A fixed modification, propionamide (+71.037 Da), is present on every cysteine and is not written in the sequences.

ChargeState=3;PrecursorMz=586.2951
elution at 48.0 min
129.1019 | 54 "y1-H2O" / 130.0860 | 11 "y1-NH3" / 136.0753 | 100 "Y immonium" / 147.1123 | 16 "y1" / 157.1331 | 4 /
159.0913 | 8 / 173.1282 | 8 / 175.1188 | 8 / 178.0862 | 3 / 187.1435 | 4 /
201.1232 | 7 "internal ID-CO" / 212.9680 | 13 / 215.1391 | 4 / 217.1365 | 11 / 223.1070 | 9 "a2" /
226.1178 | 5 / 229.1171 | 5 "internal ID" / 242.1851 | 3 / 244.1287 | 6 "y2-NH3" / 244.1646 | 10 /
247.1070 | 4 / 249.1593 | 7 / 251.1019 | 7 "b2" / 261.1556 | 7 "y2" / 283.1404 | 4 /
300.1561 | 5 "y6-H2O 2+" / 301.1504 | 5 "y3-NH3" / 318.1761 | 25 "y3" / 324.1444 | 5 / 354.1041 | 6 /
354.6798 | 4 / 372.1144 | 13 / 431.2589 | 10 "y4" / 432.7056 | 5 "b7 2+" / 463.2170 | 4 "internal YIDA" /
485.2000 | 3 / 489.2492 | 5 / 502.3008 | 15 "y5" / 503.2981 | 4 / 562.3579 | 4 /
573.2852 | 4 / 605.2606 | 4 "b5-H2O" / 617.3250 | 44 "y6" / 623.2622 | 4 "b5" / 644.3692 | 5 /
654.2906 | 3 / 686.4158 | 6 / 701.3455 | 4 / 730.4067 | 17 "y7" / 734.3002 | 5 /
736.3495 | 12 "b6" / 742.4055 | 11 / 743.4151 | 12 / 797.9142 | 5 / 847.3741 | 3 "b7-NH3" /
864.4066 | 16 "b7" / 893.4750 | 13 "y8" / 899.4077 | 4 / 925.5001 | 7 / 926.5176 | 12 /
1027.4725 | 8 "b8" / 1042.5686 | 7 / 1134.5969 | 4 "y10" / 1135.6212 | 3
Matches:
1) YSDKELQYIDAIGNK (99%)
PTMs: none; Formula: C78H121N19O27; Monoisotopic mass: 1755.8679 Da; Precursor mass error: -2.5 ppm; Backbone bonds with an ion: 11 of 14; Protein's organism: Bos taurus; Order taken from the database: Y1-S2, D3-E5

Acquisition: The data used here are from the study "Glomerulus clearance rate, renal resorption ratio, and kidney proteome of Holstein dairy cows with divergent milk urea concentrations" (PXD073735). The sample originates from Bos taurus. Sample details: strain: German Holstein; material: kidney cortex and medulla; medium: total mixed ration, 15% crude protein. Protease used: trypsin. Mass spectrometer: Q Exactive HF.